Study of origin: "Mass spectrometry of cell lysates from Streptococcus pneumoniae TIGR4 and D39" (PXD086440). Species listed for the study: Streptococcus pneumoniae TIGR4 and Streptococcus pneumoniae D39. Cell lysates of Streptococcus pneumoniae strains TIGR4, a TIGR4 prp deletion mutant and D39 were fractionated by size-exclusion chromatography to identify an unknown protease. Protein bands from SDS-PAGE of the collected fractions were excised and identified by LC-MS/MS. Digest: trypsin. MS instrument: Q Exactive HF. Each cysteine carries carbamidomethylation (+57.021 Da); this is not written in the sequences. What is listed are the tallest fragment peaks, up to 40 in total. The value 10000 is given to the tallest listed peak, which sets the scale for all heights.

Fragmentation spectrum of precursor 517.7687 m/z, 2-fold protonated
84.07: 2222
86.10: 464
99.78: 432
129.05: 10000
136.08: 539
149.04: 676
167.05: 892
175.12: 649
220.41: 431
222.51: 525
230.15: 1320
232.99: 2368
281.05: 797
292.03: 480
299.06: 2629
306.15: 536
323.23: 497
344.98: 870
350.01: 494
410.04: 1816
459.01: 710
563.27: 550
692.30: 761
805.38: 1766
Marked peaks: y1+ = 175.12, y2+ = 306.15, y4+ = 563.27, y5+ = 692.30, y6+ = 805.38, b2+ = 230.15, imm. L/I = 86.10
Match: TKLEQEMR
Confidence in the match: firm, 99%
Not ruled out: -
Calculated mass: 1033.5226 Da; Precursor error: +0.2 ppm; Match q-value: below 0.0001; Source protein: Membrane protein insertase YidC 2 (yidC2, Q97NI6); Taxon: Streptococcus pneumoniae; Observed mass: 1033.523 Da; Residues the ladder does not order: T1-K2, Q5-E6